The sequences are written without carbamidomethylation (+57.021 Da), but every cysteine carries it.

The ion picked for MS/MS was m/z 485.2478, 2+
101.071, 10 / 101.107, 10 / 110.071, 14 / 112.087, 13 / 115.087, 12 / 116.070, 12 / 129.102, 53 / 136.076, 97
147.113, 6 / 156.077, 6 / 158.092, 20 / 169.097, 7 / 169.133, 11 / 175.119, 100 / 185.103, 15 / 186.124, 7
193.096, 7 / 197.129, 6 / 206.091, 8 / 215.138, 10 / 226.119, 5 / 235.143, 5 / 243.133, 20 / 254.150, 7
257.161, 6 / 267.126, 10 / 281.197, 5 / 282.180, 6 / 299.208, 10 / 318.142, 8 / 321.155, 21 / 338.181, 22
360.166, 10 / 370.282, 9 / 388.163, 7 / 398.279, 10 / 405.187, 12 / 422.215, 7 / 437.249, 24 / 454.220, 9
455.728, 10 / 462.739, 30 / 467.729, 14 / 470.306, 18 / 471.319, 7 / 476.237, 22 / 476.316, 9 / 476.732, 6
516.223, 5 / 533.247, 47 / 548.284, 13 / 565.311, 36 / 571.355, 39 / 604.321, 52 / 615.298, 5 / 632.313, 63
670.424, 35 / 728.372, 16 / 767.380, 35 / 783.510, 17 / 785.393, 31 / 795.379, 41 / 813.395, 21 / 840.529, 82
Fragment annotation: 175.119 = y1 | 338.181 = y2 | 437.249 = y3 | 565.311 = y4 | 728.372 = y5 | 785.393 = y6 | 185.103 = b1 | 405.187 = b3 | 533.247 = b4 | 267.126 = b4++ | 632.313 = b5 | 795.379 = b6 | 158.092 = y1-NH3 | 321.155 = y2-NH3 | 548.284 = y4-NH3 | 388.163 = b3-NH3 | 516.223 = b4-NH3 | 604.321 = a5 | 767.380 = a6 | 476.732 = parent-NH3++ | 101.071 = immonium Q | 112.087 = immonium R-NH3 | 136.076 = immonium Y
Best hit: (+27.99)-RGYQVYR
Assignment confidence: probable
Formula: C43H64N14O12
Theoretical neutral mass: 968.4828 Da
Precursor error: -1.8 ppm
Organism: Saccharomyces cerevisiae
Neutral mass: 968.481 Da

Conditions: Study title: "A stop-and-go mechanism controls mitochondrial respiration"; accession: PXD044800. Sampled organism(s): Saccharomyces cerevisiae. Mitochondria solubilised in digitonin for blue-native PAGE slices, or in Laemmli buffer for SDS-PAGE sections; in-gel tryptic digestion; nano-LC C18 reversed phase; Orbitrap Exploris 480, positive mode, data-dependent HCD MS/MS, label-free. Conditions of this sample: material: mitochondria. Digestion enzyme: trypsin. The mass spectrometer was Orbitrap Exploris 480.